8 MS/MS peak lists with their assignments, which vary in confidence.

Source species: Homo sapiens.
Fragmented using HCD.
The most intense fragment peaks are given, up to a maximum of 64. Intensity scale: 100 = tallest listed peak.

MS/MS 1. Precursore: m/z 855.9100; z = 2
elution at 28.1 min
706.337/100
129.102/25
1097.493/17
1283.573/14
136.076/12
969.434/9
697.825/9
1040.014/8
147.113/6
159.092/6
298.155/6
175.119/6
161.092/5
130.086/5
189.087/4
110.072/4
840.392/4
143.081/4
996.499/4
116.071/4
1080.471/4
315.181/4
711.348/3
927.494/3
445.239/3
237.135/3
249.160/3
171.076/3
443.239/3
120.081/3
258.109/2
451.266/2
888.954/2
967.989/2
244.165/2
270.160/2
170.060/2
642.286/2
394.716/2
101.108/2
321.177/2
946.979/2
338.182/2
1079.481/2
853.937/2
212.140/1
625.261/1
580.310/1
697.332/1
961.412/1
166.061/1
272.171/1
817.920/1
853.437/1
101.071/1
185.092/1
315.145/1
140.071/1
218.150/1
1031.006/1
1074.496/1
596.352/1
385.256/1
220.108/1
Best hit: [Carbamyl]-QKKWQEEMELYR (probable)
PTMs: carbamylation on the N-terminus; Theoretical neutral mass: 1709.8195 Da; Precursor error: -8.2 ppm
Annotation:
101.071  immonium Q
101.108  immonium K
136.076  immonium Y
159.092  immonium W
175.119  y1
258.109  QE internal
272.171  a2
315.145  WQ internal
315.181  KW internal
338.182  y2
443.239  KWQ internal
451.266  y3
580.310  y4
642.286  y9²⁺
697.332  y10-H2O²⁺
697.825  y10-NH3²⁺
706.337  y10²⁺
711.348  y5
840.392  y6
853.437  b6-H2O
969.434  y7
1079.481  y8-H2O
1080.471  y8-NH3
1097.493  y8
1283.573  y9

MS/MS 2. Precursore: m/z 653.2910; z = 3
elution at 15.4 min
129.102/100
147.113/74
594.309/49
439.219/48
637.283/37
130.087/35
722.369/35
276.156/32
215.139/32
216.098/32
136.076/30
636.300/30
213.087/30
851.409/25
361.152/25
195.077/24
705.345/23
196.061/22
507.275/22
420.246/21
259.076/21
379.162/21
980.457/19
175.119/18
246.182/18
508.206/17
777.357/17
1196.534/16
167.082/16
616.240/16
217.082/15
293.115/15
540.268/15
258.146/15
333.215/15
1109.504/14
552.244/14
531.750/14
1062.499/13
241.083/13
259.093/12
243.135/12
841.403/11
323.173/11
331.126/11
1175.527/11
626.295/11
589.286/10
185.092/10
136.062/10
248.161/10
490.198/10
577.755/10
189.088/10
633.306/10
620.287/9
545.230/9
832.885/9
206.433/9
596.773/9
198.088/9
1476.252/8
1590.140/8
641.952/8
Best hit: EM[Oxidation]KNDKSEEEQSSSSVK (confident)
PTMs: oxidation on M2; Theoretical neutral mass: 1956.8582 Da; Precursor error: -3.6 ppm
Annotation:
129.102  y1-H2O
130.087  y1-NH3
147.113  y1
213.087  b2-CH4SO
246.182  y2
259.076  b2-H2O
333.215  y3
420.246  y4
507.275  y5
545.230  b9-H2O²⁺
594.309  y6
616.240  b5-H2O
705.345  y7-NH3
722.369  y7
777.357  y14²⁺
832.885  y15-NH3²⁺
841.403  y15²⁺
851.409  y8
980.457  y9
1109.504  y10
1196.534  y11

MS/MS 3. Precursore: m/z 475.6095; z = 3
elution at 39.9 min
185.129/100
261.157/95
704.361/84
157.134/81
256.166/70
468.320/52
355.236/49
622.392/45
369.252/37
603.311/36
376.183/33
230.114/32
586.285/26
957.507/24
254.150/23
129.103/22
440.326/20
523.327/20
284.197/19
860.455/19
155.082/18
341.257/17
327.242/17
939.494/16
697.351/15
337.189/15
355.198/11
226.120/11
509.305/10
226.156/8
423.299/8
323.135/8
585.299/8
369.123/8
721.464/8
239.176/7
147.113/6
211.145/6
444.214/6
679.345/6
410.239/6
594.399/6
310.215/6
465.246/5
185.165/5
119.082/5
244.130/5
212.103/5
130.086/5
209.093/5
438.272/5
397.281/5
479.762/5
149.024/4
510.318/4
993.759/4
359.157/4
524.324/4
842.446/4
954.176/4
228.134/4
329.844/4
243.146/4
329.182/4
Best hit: LAALVPGVTQVDNK (confident)
PTMs: none; Theoretical neutral mass: 1423.8035 Da; Precursor error: +2.2 ppm
Annotation:
129.103  y1-H2O
130.086  y1-NH3
147.113  y1
155.082  PG internal
157.134  a2
185.129  b2
212.103  TQ-H2O internal
228.134  QV internal
230.114  TQ internal
243.146  y2-H2O
244.130  y2-NH3
254.150  VPG internal
256.166  b3
261.157  y2
284.197  ALV internal
310.215  LVP internal
329.182  VTQ internal
341.257  a4
355.198  PGVT internal
355.236  AALV internal
359.157  y3-NH3
369.252  b4
376.183  y3
440.326  a5
444.214  TQVD internal
468.320  b5
585.299  y5-H2O
586.285  y5-NH3
594.399  a7
603.311  y5
622.392  b7
704.361  y6
721.464  b8
842.446  y8-H2O
860.455  y8
939.494  y9-H2O
957.507  y9

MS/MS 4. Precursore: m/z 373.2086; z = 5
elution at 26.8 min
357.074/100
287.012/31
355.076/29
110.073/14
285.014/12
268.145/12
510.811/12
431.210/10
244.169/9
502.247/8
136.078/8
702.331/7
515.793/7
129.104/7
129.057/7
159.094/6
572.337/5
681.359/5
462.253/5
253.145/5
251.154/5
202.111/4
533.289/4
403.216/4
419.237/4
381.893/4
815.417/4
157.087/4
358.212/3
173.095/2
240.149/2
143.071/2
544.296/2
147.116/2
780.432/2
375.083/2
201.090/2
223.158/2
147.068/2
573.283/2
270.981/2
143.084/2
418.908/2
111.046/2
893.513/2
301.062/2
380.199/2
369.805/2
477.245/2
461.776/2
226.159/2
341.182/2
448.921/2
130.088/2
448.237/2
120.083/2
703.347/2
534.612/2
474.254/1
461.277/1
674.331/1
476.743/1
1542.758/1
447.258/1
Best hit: GVKYAAELHLVHWNPK (probable)
PTMs: none; Theoretical neutral mass: 1860.9999 Da; Precursor error: +3.6 ppm
Annotation:
110.073  immonium H
129.104  a2
130.088  y1-NH3
136.078  immonium Y
147.116  y1
159.094  immonium W
226.159  y2-H2O
244.169  y2
341.182  y5²⁺
358.212  y3
369.805  parent-NH3⁵⁺
381.893  y9³⁺
447.258  y7²⁺
515.793  y8²⁺
544.296  y4
572.337  y9²⁺
681.359  y5
780.432  y6
893.513  y7

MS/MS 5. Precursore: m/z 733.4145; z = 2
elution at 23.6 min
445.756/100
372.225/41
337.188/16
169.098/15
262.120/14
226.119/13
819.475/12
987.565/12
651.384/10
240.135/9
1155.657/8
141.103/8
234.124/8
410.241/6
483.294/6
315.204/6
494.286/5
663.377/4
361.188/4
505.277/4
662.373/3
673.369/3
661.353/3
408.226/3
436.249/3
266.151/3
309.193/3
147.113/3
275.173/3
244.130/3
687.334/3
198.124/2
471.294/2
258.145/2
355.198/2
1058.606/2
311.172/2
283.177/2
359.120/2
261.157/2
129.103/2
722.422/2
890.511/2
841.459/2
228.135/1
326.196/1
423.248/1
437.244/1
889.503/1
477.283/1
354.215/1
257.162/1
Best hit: AAPAPAPAPAPAPAPAK (confident)
PTMs: none; Theoretical neutral mass: 1464.8089 Da; Precursor error: +3.8 ppm
Annotation:
129.103  y1-H2O
141.103  AP-CO internal
147.113  y1
169.098  AP internal
240.135  b3
266.151  PAP internal
283.177  a4
311.172  b4
315.204  y3
337.188  APAP internal
408.226  b5
410.241  y9²⁺
437.244  y10-NH3²⁺
445.756  y10²⁺
483.294  y5
494.286  y11²⁺
505.277  PAPAPA internal
651.384  y7
662.373  y15²⁺
722.422  y8
819.475  y9
890.511  y10
987.565  y11
1058.606  y12
1155.657  y13

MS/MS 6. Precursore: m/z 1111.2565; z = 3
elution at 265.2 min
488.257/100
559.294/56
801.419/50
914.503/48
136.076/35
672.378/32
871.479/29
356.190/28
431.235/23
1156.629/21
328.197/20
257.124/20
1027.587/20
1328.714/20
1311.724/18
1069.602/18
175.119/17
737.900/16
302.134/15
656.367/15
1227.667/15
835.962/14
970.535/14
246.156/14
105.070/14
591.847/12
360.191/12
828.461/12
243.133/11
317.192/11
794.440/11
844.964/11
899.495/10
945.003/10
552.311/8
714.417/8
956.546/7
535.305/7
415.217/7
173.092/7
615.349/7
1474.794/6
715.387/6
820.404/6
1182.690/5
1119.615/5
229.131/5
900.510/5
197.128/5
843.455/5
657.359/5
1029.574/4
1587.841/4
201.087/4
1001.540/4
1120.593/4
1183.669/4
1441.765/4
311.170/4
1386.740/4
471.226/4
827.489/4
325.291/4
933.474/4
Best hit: [Acetyl]-AERVGAGAPVYMAAVLEYLTAEILELAGNAAR (probable)
PTMs: acetylation on the N-terminus; Theoretical neutral mass: 3330.7282 Da; Precursor error: +5.8 ppm
Annotation:
136.076  immonium Y
173.092  TA internal
175.119  y1
197.128  PV internal
201.087  AE internal
229.131  y2-NH3
243.133  LE internal
246.156  y2
257.124  NAA internal
302.134  TAE internal
317.192  y3
356.190  LAGN internal
360.191  PVY internal
415.217  LTAE internal
431.235  y4
471.226  y5-NH3
488.257  y5
559.294  y6
672.378  y7
801.419  y8
914.503  y9
933.474  b10-NH3
1027.587  y10
1156.629  y11
1227.667  y12
1328.714  y13
1587.841  y15-NH3

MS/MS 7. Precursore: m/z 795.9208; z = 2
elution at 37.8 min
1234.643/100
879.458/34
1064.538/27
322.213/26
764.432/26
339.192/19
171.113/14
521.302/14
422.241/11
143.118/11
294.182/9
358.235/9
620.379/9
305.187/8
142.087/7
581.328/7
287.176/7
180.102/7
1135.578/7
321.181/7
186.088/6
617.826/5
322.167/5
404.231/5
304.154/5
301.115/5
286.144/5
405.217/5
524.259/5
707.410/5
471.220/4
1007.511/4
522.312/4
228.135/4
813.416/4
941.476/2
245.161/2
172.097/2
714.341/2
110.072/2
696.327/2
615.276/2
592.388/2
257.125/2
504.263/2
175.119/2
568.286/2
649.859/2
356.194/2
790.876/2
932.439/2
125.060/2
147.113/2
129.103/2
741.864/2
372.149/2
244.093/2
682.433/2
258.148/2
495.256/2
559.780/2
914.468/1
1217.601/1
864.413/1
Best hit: N[Deamidated]LKVAGQDGSVVQFK (possible) or NLKVAGQDGSVVQFK at M+1 (unlikely)
Deamidation and a 13C precursor both add about 1 Da.
Annotation for the leading candidate:
129.103  y1-H2O
143.118  VA-CO internal
147.113  y1
171.113  VA internal
186.088  GQ internal
228.135  VQ internal
244.093  QD internal
257.125  AGQ internal
294.182  y2
301.115  GQD internal
356.194  VAGQ internal
372.149  AGQD internal
404.231  y3-H2O
405.217  y3-NH3
422.241  y3
495.256  y9-H2O²⁺
504.263  y9²⁺
524.259  y10-NH3²⁺
559.780  y11-NH3²⁺
568.286  y11²⁺
617.826  y12²⁺
620.379  y5
707.410  y6
764.432  y7
879.458  y8
1007.511  y9
1064.538  y10
1135.578  y11
1234.643  y12

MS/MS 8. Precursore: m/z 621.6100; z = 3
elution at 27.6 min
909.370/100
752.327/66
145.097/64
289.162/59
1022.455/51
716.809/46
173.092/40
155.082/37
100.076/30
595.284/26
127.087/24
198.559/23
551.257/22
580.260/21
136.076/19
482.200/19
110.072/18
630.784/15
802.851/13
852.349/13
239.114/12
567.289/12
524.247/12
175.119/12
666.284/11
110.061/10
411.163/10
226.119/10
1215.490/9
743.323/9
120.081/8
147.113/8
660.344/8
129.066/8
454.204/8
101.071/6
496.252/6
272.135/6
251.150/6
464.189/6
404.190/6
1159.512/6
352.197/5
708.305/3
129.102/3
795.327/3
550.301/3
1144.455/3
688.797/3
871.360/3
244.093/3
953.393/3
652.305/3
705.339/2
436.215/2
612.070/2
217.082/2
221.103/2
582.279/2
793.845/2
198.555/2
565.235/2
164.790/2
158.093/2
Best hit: [Carbamyl]-KSTAGDTHLGGEDFDNR (probable)
PTMs: carbamylation on the N-terminus; Theoretical neutral mass: 1861.8191 Da; Precursor error: -5.9 ppm
Annotation:
101.071  AG-CO internal
110.072  immonium H
120.081  immonium F
129.066  AG internal
145.097  TA-CO internal
155.082  TA-H2O internal
158.093  y1-NH3
173.092  TA internal
175.119  y1
217.082  DT internal
221.103  TH-H2O internal
239.114  TH internal
244.093  AGD internal
251.150  HL internal
272.135  y2-NH3
289.162  y2
352.197  THL internal
404.190  y3
411.163  GDTH internal
551.257  y4
580.260  y10²⁺
630.784  y11²⁺
666.284  y5
716.809  y13²⁺
743.323  y14-H2O²⁺
752.327  y14²⁺
793.845  y15-H2O²⁺
795.327  y6
802.851  y15²⁺
852.349  y7
909.370  y8
1022.455  y9
1159.512  y10